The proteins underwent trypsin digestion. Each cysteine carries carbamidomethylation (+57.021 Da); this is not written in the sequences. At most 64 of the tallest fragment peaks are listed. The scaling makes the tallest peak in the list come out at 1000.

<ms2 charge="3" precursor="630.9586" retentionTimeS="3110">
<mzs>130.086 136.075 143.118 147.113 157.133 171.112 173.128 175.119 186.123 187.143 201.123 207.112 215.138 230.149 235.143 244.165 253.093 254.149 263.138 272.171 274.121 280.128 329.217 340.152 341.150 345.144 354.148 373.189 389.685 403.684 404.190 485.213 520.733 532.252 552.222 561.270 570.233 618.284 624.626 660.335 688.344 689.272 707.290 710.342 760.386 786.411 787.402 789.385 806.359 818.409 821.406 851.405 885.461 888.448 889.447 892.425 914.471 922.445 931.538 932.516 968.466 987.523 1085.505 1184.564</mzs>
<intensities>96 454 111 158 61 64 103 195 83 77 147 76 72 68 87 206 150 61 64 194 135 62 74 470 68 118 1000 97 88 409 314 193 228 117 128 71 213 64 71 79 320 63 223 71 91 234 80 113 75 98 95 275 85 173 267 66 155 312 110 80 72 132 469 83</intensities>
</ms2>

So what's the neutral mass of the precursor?
1889.854 Da, where the mass equals 3 times (m/z − 1.00728).

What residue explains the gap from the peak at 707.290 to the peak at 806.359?
gap=99.069; residue=valine (V); residue mass=99.068

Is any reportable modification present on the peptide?
Negative.

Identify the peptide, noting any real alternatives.
1) HDVMSHVYAYGVQCPK (prob. 99%)

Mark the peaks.
ion	m/z
y1-NH3	130.086
Y immonium	136.075
y1	147.113
int VY-CO	235.143
y2	244.165
b2	253.093
int VY	263.138
b6-H2O²⁺	345.144
b6²⁺	354.148
b7²⁺	403.684
y3	404.190
b8²⁺	485.213
b9²⁺	520.733
y4	532.252
b5-H2O	552.222
b5	570.233
y6	688.344
b6	707.290
b7	806.359
y7	851.405
y8	922.445
y9	1085.505
y10	1184.564

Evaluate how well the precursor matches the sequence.
Compared with the calculated m/z (630.9590), the error amounts to -0.7 ppm.